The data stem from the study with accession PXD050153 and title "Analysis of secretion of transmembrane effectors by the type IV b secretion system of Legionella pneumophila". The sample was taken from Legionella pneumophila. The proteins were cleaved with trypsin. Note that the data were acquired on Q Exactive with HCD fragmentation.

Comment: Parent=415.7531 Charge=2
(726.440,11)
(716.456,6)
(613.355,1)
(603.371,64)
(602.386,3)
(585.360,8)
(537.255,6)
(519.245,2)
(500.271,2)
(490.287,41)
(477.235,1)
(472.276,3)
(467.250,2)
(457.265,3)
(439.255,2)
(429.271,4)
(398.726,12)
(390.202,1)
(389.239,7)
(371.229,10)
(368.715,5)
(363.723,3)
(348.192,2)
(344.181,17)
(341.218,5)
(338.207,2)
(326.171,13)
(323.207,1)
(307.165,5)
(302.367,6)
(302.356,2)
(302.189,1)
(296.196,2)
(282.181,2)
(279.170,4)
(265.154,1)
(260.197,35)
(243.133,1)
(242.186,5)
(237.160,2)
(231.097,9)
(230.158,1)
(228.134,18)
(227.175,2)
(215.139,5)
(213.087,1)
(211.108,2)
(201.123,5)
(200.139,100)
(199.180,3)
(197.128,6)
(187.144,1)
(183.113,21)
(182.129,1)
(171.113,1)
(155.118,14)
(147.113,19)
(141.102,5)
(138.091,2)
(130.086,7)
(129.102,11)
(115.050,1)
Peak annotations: y1-H2O = 129.10, y1-NH3 = 130.09, y1 = 147.11, internal LT-CO = 187.14, internal LT-H2O = 197.13, internal LL-CO = 199.18, a2 = 200.14, b2-NH3 = 211.11, internal TE-H2O = 213.09, internal LT = 215.14, internal LL = 227.18, b2 = 228.13, internal TE = 231.10, y2-H2O = 242.19, internal EI = 243.13, y2 = 260.20, y5²⁺ = 302.19, b3-H2O = 323.21, internal LTE-H2O = 326.17, b3 = 341.22, internal LTE = 344.18, y3-H2O = 371.23, y3 = 389.24, internal LLTE = 457.27, y4-H2O = 472.28, y4 = 490.29, y5-H2O = 585.36, y5 = 603.37, y6 = 716.46
Peptide candidates: {"NLLTEIK": 0.98}
Explained intensity: 75%; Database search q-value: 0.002; Observed mass: 829.492 Da; Cleavage: one end was not made by the enzyme; Residues whose order the peaks leave open: none